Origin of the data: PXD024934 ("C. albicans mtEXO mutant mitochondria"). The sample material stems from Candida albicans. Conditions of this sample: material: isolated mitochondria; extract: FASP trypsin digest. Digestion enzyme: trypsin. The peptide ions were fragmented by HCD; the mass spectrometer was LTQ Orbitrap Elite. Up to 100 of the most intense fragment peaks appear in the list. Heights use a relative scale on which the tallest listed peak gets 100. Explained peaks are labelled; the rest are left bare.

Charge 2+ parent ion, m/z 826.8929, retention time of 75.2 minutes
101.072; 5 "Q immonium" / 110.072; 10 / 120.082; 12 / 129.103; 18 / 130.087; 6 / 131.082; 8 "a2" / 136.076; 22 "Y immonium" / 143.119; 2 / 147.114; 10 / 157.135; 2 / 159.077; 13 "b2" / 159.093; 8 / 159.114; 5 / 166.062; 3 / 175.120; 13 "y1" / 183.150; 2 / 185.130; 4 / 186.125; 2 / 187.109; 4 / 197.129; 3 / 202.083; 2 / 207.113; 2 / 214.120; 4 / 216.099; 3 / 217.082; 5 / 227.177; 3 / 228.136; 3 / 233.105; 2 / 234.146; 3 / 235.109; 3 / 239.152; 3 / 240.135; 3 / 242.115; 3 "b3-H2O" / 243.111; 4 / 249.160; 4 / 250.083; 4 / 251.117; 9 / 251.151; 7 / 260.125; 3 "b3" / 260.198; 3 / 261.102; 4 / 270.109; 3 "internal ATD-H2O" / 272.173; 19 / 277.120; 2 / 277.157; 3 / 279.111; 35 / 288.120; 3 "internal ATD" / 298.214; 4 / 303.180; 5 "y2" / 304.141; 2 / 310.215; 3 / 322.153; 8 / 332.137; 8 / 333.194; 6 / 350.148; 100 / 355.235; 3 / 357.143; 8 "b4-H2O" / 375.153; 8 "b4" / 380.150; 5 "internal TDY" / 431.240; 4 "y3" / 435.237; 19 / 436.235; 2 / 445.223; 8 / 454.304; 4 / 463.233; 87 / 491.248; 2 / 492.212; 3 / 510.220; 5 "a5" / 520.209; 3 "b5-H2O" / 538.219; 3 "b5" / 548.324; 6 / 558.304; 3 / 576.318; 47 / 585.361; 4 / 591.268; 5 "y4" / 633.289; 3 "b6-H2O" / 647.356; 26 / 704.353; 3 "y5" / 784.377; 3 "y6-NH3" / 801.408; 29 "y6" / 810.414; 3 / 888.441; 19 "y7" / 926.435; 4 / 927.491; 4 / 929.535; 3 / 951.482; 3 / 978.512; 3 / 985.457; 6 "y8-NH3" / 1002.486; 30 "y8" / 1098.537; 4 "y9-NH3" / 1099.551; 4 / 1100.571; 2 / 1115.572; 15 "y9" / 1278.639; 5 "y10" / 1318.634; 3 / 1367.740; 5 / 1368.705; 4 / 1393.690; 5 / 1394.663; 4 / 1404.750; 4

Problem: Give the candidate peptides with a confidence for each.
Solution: SATDYLNSPLC(+57.02)QQR
Confidence: 99%